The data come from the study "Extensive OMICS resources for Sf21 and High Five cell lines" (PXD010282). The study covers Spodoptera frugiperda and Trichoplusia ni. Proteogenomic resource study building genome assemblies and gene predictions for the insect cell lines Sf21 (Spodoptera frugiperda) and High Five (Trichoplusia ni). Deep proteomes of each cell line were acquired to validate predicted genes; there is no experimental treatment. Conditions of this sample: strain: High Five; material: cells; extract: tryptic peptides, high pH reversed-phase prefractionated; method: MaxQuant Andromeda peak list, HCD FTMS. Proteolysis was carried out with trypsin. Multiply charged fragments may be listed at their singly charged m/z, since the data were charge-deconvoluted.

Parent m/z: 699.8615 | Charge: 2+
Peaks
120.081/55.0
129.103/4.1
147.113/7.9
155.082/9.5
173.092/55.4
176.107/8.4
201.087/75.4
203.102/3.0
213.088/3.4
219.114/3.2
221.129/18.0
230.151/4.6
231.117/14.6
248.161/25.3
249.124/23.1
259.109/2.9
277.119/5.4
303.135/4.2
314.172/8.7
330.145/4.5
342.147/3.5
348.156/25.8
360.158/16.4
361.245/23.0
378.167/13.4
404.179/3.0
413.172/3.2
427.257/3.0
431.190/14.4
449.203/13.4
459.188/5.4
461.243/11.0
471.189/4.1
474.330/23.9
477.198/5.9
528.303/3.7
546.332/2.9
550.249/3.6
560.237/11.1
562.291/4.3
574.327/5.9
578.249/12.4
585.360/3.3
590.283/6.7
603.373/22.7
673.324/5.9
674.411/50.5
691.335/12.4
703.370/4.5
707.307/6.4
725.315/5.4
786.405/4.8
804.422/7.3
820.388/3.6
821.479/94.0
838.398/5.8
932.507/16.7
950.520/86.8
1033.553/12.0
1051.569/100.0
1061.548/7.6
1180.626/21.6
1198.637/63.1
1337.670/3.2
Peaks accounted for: 147.113 (y1), 248.161 (y2), 361.245 (y3), 474.330 (y4), 603.373 (y5), 674.411 (y6), 821.479 (y7), 950.520 (y8), 1051.569 (y9), 1198.637 (y10), 201.087 (b2), 348.156 (b3), 449.203 (b4), 578.249 (b5), 725.315 (b6), 129.103 (y1-H2O), 230.151 (y2-H2O), 585.360 (y5-H2O), 932.507 (y8-H2O), 1033.553 (y9-H2O), 1180.626 (y10-H2O), 330.145 (b3-H2O), 431.190 (b4-H2O), 560.237 (b5-H2O), 707.307 (b6-H2O), 173.092 (a2), 550.249 (a5), 219.114 (internal FA), 221.129 (internal FT-CO), 249.124 (internal FT), 259.109 (internal EF-H2O), 277.119 (internal EF), 314.172 (internal AEL), 360.158 (internal EFT-H2O), 378.167 (internal EFT), 427.257 (internal AELL), 461.243 (internal FAEL), 477.198 (internal EFAE), 120.081 (imm F)
Proposed sequence: AEFTEFAELLTK, almost certain
Mods: none; Formula: C65H99N13O21; Calculated mass: 1397.7078 Da; Precursor mass error: +0.4 ppm; Backbone bonds with an ion: 10 of 11; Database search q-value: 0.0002; Source protein: Eukaryotic translation initiation factor 3 subunit J (LOC113505388, A0A7E5WTG1); Taxon: Trichoplusia ni; Order not shown by the fragments: A1-E2